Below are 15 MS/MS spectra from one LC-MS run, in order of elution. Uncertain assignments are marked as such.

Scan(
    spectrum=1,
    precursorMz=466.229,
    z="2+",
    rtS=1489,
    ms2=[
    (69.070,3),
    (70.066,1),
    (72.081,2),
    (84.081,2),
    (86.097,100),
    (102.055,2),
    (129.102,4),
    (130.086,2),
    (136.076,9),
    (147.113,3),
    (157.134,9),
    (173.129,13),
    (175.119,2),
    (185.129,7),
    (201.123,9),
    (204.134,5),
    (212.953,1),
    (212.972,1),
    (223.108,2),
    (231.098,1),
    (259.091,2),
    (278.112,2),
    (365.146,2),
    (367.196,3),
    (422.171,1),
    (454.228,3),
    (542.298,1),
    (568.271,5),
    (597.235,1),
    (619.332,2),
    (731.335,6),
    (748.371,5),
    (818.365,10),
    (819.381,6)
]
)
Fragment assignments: 147.113 y(1), 204.134 y(2), 367.196 y(3), 454.228 y(4), 568.271 y(5), 731.335 y(6), 818.365 y(7), 201.123 b(2), 129.102 y(1)-H2O, 130.086 y(1)-NH3, 173.129 a(2), 278.112 int. YN, 365.146 int. SYN, 84.081 K-NH3 immonium, 86.097 L/I immonium, 136.076 Y immonium
Peptide: ISYNSYGK (confidence 99%)
Calculated mass: 930.4447 Da; Share of listed intensity explained: 78%; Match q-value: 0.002; Organism: Bos taurus

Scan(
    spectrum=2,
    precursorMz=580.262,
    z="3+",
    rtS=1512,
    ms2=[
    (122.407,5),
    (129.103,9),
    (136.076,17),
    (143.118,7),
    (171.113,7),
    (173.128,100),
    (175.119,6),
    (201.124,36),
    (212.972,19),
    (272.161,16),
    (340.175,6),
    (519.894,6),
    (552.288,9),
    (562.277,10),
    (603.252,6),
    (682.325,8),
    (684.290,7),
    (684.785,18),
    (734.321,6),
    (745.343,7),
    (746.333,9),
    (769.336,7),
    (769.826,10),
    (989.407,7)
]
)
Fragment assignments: 175.119 y(1), 745.343 y(6), 989.407 y(8), 603.252 y(10)(2+), 684.785 y(11)(2+), 734.321 y(12)(2+), 769.826 y(13)(2+), 201.124 b(2), 272.161 b(3), 173.128 a(2), 143.118 int. VA-CO, 171.113 int. VA, 136.076 Y immonium
Peptide: TVAVYSEQ(+0.98)DTGQM(+15.99)HR (confidence 70%) or TVAVYSEQDTGQ(+0.98)M(+15.99)HR (confidence 25%)

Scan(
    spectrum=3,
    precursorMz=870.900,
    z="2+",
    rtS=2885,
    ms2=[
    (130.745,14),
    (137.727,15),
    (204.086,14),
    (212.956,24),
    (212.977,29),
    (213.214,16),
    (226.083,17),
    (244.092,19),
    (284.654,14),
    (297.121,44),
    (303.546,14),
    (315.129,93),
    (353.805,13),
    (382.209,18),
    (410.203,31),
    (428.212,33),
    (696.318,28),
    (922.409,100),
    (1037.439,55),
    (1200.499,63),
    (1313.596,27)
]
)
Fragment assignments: 696.318 y(7), 922.409 y(9), 1037.439 y(10), 1200.499 y(11), 1313.596 y(12), 244.092 b(2), 315.129 b(3), 428.212 b(4), 226.083 b(2)-H2O, 297.121 b(3)-H2O, 410.203 b(4)-H2O
Peptide: ENALLYDPQ(+0.98)SSSSSNK (confidence 70%) or ENALLYDPQSSSSSN(+0.98)K (confidence 15%)
Organism: Bos taurus

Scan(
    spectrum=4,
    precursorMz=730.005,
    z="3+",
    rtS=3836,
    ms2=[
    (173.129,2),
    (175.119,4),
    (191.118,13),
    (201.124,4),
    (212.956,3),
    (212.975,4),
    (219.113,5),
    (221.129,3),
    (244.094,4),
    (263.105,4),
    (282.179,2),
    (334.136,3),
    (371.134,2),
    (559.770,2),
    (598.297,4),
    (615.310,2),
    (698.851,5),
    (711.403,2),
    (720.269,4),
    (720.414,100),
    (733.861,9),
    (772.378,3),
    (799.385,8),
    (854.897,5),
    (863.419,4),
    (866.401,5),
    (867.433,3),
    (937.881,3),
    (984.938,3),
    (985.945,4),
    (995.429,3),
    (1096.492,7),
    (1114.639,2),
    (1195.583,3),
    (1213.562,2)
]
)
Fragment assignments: 175.119 y(1), 598.297 y(6), 866.401 y(8), 995.429 y(9), 1096.492 y(10), 1195.583 y(11), 733.861 y(14)(2+), 799.385 y(15)(2+), 863.419 y(16)(2+), 984.938 y(18)(2+), 219.113 b(2), 334.136 b(3), 854.897 y(16)-NH3(2+), 191.118 a(2)
Peptide: AFDQQMASLVTEHMAGHGTR picked at isotope +1 (confidence 95%)
Calculated mass: 2185.9997 Da; Share of listed intensity explained: 32%; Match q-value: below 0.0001; Organism: Bos taurus

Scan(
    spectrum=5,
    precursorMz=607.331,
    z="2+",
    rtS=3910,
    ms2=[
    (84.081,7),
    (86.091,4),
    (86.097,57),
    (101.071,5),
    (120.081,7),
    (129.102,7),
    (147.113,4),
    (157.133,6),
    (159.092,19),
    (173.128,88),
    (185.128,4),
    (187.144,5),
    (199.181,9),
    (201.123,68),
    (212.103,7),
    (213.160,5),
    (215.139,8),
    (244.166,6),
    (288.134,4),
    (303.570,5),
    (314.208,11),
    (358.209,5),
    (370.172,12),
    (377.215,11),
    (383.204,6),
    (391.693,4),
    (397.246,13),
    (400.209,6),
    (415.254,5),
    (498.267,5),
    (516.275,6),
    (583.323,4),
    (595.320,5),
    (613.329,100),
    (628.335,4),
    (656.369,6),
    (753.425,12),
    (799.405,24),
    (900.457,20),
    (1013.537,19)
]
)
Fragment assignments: 147.113 y(1), 244.166 y(2), 358.209 y(3), 516.275 y(5), 613.329 y(6), 799.405 y(7), 400.209 y(7)(2+), 900.457 y(8), 1013.537 y(9), 201.123 b(2), 314.208 b(3), 415.254 b(4), 129.102 y(1)-H2O, 498.267 y(5)-H2O, 595.320 y(6)-H2O, 391.693 y(7)-NH3(2+), 397.246 b(4)-H2O, 583.323 b(5)-H2O, 173.128 a(2), 187.144 int. LT-CO, 212.103 int. NP, 213.160 int. VL, 215.139 int. LT, 288.134 int. TW, 370.172 int. PGTN, 84.081 K-NH3 immonium, 86.097 L/I immonium, 159.092 W immonium
Peptide: TVLTWPGTNPK (confidence 99%)
Calculated mass: 1212.6503 Da; Share of listed intensity explained: 87%; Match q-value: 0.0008; Organism: Bos taurus

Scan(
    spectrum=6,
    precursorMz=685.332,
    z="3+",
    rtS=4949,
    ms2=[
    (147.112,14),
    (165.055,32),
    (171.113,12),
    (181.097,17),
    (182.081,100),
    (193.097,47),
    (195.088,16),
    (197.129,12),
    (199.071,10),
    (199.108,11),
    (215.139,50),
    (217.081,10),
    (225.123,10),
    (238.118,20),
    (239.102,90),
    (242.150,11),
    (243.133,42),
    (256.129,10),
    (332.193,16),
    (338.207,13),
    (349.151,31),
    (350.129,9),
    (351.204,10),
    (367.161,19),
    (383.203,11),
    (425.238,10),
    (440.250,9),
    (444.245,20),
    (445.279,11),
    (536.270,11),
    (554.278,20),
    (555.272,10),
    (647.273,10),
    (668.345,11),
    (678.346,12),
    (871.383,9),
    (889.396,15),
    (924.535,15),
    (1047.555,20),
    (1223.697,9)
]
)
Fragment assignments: 182.081 y(1), 239.102 y(2), 367.161 y(3), 678.346 y(6), 243.133 b(2), 889.396 b(8), 349.151 y(3)-H2O, 225.123 b(2)-H2O, 338.207 b(3)-H2O, 425.238 b(4)-H2O, 554.278 b(5)-H2O, 871.383 b(8)-H2O, 215.139 a(2), 171.113 int. LG, 181.097 int. PT-H2O, 199.071 int. SE-H2O, 199.108 int. PT, 217.081 int. SE, 238.118 int. GPT-H2O, 242.150 int. IQ, 256.129 int. GPT, 440.250 int. PTIQ
Peptide: EIISEMGELGM(+15.99)LGPTIQGY (confidence 90%)
Calculated mass: 2052.9748 Da; Share of listed intensity explained: 65%; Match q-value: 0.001; Organism: Bos taurus

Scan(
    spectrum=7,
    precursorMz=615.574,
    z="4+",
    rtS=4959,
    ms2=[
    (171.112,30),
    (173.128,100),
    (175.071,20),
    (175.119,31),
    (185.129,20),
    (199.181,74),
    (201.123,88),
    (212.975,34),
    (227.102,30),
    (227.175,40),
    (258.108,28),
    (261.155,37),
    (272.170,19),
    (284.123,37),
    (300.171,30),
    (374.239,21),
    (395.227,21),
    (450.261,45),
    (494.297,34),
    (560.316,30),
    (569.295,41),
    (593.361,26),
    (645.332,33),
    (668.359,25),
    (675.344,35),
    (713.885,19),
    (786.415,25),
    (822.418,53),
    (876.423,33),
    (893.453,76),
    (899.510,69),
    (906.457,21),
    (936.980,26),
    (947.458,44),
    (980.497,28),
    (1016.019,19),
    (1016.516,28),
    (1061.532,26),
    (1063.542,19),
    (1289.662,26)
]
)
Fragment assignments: 261.155 y(2), 374.239 y(3), 560.316 y(4), 675.344 y(5), 822.418 y(6), 893.453 y(7), 1063.542 y(9), 1289.662 y(11), 645.332 y(11)(2+), 175.071 b(2), 569.295 b(6), 668.359 b(7), 876.423 y(7)-NH3, 284.123 int. PEG, 395.227 int. PPTV, 494.297 int. PPTVV, 593.361 int. PPTVVV
Peptide: SSPPTVVVSGIGSPEGIAFDWINK picked at isotope +2 (confidence 90%)
Calculated mass: 2456.2587 Da; Share of listed intensity explained: 39%; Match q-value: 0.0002; Organism: Bos taurus

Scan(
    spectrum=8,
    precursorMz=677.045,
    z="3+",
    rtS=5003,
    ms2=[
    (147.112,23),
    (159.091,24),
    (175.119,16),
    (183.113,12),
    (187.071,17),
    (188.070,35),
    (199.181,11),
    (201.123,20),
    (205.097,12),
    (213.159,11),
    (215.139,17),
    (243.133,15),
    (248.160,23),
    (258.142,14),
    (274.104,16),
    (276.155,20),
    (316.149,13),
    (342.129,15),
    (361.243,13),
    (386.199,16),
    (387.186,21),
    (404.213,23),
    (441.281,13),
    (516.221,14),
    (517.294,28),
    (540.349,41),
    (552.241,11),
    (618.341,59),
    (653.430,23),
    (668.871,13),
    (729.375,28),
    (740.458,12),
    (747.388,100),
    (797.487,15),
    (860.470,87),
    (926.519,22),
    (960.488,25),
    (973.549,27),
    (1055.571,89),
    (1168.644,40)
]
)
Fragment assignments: 147.112 y(1), 276.155 y(2), 404.213 y(3), 517.294 y(4), 618.341 y(5), 747.388 y(6), 860.470 y(7), 973.549 y(8), 441.281 b(4), 540.349 b(5), 653.430 b(6), 740.458 b(7), 797.487 b(8), 926.519 b(9), 1055.571 b(10), 1168.644 b(11), 258.142 y(2)-H2O, 386.199 y(3)-H2O, 387.186 y(3)-NH3, 729.375 y(6)-H2O, 183.113 b(2)-NH3, 187.071 int. GE, 201.123 int. LS, 213.159 int. LV, 215.139 int. TL, 243.133 int. EL, 274.104 int. SGE
Peptide: KAQLVLSGEELLETLQEK picked at isotope +1 (confidence 99%)
Calculated mass: 2027.1150 Da; Share of listed intensity explained: 78%; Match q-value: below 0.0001; Organism: Bos taurus

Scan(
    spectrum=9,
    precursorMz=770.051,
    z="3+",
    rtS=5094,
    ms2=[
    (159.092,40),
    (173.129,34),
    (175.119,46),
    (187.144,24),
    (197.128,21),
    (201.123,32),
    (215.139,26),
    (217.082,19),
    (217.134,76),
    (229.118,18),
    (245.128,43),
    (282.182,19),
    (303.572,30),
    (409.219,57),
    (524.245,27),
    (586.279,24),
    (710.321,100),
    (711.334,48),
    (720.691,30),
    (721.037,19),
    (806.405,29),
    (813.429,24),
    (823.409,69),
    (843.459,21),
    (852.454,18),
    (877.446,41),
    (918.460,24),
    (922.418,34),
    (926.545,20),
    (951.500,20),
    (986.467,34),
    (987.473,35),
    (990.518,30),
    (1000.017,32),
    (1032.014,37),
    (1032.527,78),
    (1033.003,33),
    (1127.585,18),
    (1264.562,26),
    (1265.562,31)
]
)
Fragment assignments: 175.119 y(1), 409.219 y(3), 524.245 y(4), 710.321 y(5), 823.409 y(6), 986.467 y(7), 1264.562 y(9), 159.092 W immonium, 987.473 y(7) iso1, 1265.562 y(9) iso1
Peptide: TTGEINSILLDYYLWDYAR picked at isotope +2 (confidence 90%)
Calculated mass: 2305.1267 Da; Share of listed intensity explained: 33%; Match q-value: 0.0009; Organism: Bos taurus

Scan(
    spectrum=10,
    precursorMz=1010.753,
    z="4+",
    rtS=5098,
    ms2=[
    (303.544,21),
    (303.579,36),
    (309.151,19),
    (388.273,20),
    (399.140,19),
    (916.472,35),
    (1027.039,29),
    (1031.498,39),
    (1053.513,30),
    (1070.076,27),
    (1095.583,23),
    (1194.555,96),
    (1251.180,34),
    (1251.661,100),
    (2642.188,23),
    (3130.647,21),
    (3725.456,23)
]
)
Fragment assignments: 916.472 y(8), 1031.498 y(9), 1194.555 y(10), 1070.076 b(19)(2+)
Peptide: SVISYKTEEKPIFSLDTISSAESMSIYDDIDADVLR picked at isotope +2 (confidence 60%)

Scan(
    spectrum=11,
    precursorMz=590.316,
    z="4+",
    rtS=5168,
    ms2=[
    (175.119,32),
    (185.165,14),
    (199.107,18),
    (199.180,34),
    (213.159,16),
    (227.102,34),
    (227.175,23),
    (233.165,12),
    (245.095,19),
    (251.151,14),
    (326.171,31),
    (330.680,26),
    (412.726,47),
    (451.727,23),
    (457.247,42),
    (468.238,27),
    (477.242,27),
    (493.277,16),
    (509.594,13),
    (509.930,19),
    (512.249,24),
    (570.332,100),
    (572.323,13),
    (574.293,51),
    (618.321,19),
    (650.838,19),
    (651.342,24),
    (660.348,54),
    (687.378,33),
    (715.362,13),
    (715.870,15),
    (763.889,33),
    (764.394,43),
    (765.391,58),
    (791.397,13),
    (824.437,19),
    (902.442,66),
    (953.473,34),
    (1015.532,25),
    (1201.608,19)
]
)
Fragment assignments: 175.119 y(1), 618.321 y(5), 765.391 y(6), 902.442 y(7), 451.727 y(7)(2+), 1015.532 y(8), 1201.608 y(9), 650.838 y(10)(2+), 715.362 y(11)(2+), 477.242 y(11)(3+), 763.889 y(12)(2+), 509.594 y(12)(3+), 245.095 b(2), 457.247 b(4), 570.332 b(5), 185.165 int. LV-CO, 199.107 int. PE-CO, 213.159 int. LV, 227.102 int. PE, 251.151 int. IH, 326.171 int. PEV, 512.249 int. PEVW, 509.930 y(12)(3+) iso1, 651.342 y(10)(2+) iso1, 715.870 y(11)(2+) iso1, 764.394 y(12)(2+) iso1
Peptide: M(+15.99)PLVIPYPEVWIHFVTNER picked at isotope +2 (confidence 85%)
Calculated mass: 2355.2086 Da; Share of listed intensity explained: 65%; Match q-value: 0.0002; Organism: Bos taurus

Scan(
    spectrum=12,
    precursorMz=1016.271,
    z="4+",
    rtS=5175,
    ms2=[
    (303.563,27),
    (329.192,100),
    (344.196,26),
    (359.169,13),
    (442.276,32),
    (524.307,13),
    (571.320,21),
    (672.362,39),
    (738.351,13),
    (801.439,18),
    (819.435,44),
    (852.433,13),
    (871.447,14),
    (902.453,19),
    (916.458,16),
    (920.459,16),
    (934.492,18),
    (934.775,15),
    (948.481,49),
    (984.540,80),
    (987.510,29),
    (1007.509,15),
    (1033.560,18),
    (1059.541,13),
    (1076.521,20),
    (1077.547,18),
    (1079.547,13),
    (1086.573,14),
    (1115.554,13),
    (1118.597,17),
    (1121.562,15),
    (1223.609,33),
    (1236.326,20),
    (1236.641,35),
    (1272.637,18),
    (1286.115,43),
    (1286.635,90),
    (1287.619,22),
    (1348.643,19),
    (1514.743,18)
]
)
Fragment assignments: 329.192 y(3), 442.276 y(4), 571.320 y(5), 672.362 y(6), 819.435 y(7), 948.481 y(8), 1076.521 y(9), 1223.609 y(10), 1286.115 y(23)(2+), 920.459 b(8), 1033.560 b(9), 801.439 y(7)-H2O, 902.453 b(8)-H2O, 344.196 int. PVF
Peptide: LEVLNYTSIPVFLPEVTVGAHQSDQVFQEFTELPGR picked at isotope +2 (confidence 40%) or LEVLNYTSIPVFLPEVTVGAHQSDQ(+0.98)VFQEFTELPGR picked at isotope +1 (confidence 25%) or LEVLNYTSIPVFLPEVTVGAHQ(+0.98)SDQVFQEFTELPGR picked at isotope +1 (confidence 20%)
Organism: Bos taurus

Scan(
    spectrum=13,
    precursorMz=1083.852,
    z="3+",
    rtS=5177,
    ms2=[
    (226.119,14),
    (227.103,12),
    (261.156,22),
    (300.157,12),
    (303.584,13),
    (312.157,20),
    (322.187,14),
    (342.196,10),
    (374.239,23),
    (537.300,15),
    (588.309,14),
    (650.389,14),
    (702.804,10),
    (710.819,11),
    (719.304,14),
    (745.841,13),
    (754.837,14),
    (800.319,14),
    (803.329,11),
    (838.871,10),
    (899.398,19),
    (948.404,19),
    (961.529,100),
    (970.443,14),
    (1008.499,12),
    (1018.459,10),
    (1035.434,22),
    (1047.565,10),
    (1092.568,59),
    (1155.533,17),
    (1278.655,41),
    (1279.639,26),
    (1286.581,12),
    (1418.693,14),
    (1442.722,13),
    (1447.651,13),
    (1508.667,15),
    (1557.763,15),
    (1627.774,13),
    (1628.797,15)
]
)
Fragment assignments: 261.156 y(3), 374.239 y(4), 537.300 y(5), 650.389 y(6), 961.529 y(9), 1092.568 y(10), 1278.655 y(11), 1627.774 y(14), 719.304 b(6), 948.404 b(8), 1035.434 b(9), 1508.667 b(14), 803.329 b(7)-NH3, 226.119 int. PQ, 300.157 int. LAD, 312.157 int. PVD
Peptide: YTDPQNTQSPFSAALADYWMPVDLYIGGK picked at isotope +1 (confidence 90%)
Calculated mass: 3247.5172 Da; Share of listed intensity explained: 56%; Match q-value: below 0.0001; Organism: Bos taurus

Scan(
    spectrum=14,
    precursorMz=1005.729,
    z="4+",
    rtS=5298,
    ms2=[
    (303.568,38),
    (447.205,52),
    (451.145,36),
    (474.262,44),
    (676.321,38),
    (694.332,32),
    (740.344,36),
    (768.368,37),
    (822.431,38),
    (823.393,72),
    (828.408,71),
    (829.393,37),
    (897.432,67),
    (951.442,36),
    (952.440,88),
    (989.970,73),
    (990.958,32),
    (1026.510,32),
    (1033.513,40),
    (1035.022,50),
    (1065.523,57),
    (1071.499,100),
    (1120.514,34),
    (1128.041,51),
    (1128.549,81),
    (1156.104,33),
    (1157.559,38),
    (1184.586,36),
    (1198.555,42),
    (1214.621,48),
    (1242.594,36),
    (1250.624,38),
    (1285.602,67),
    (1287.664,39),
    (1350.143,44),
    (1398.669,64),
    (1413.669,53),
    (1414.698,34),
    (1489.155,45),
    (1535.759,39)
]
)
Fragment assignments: 474.262 y(4), 676.321 y(6), 823.393 y(7), 952.440 y(8), 1065.523 y(9), 1285.602 y(11), 1398.669 y(12), 1535.759 y(13), 768.368 y(13)(2+), 989.970 y(17)(2+), 1071.499 y(18)(2+), 1128.041 y(19)(2+), 1184.586 y(20)(2+), 828.408 y(21)(3+), 447.205 b(3), 829.393 b(7), 1026.510 b(9)-NH3, 1128.549 y(19)(2+) iso1
Peptide: IM(+15.99)WPN(+0.98)GLTIDYTNDLLYWADAHLGYIEFSDLEGR picked at isotope +1 (confidence 35%) or IM(+15.99)WPNGLTIDYTN(+0.98)DLLYWADAHLGYIEFSDLEGR picked at isotope +1 (confidence 30%) or IM(+15.99)WPNGLTIDYTNDLLYWADAHLGYIEFSDLEGR picked at isotope +2 (confidence 20%)
Organism: Bos taurus

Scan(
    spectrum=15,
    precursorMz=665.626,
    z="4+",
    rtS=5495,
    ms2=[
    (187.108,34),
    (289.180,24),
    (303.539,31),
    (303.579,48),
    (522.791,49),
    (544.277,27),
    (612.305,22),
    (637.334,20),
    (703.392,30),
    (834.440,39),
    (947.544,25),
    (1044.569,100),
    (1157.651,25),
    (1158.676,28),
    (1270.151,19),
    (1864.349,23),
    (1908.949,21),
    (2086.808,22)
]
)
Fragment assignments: 703.392 y(6), 834.440 y(7), 1044.569 y(9), 522.791 y(9)(2+), 1157.651 y(10), 187.108 b(2), 612.305 b(7)-H2O
Peptide: SVSAADVVLYGVNLILPLMSQDLLK picked at isotope +1 (confidence 60%)

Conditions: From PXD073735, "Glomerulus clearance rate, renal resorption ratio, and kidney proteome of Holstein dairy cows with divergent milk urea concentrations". organism=Bos taurus. Enzyme used for proteolysis: trypsin. Instrument for these spectra: Q Exactive HF.